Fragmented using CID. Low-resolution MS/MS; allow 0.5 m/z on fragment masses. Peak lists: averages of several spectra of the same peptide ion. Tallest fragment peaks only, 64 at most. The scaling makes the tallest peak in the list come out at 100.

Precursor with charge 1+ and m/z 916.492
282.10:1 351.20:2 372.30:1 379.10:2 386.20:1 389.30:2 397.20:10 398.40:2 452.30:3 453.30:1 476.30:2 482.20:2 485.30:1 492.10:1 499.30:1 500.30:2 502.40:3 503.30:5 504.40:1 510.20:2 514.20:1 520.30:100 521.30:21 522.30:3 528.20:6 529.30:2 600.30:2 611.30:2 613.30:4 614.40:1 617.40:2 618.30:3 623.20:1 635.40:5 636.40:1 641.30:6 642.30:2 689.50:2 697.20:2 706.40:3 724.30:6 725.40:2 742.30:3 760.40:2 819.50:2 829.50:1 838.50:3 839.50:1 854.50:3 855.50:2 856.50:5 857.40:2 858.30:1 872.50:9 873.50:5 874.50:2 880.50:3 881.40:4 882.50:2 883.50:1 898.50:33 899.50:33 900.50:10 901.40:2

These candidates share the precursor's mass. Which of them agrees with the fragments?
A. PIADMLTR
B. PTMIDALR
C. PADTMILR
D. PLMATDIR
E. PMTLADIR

PIADMLTR, option A.

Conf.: secure
Fragment annotation:
397.20 → b_4
398.40 → b_4 M+1
510.20 → b_5-H2O
520.30 → y_4
521.30 → y_4 M+1
898.50 → precursor-H2O